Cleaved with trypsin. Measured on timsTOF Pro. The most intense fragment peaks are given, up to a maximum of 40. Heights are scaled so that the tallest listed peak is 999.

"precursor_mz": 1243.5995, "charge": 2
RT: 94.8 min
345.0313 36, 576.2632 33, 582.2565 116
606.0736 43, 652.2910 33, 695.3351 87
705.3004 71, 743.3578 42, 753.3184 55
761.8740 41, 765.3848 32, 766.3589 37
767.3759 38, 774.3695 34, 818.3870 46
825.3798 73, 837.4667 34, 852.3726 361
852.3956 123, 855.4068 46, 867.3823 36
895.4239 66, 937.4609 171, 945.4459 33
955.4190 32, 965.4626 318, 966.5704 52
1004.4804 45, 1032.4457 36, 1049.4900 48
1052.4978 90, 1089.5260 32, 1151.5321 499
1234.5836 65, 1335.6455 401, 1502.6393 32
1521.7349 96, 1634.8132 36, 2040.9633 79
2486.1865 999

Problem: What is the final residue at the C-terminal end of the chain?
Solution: The residue is arginine (R).

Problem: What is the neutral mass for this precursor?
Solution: (m/z − 1.00728) × 2 = 2485.184 Da.

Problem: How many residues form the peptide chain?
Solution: 21 residues in total.

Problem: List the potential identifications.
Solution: {"AEFVEEFIWPSVQASAIYEDR": "very strong"}

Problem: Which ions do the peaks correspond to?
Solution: 582.2565 [y4]; 695.3351 [y5 +I]; 766.3589 [y6 +A]; 1052.4978 [y9 +QAS]; 1521.7349 [y13]; 1634.8132 [y14 +I]; 576.2632 [b5]; 705.3004 [b6 +E]; 852.3726 [b7 +F]; 965.4626 [b8 +I]; 1151.5321 [b9 +W]; 1335.6455 [b11 +PS]; 937.4609 [a8]; 1234.5836 [precursor-H2O++]; 2486.1865 [precursor]

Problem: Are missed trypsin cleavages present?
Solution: No missed sites.

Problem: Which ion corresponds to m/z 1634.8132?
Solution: m/z: 1634.8132 | Ion: y14 | Description: the last 14 residues (IWPSVQASAIYEDR), charge 1+

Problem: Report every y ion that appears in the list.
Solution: y4, y5, y6, y9, y13 and y14.

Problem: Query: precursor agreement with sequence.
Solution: Taking 1243.5974 as the calculated m/z, the error equals +1.7 ppm.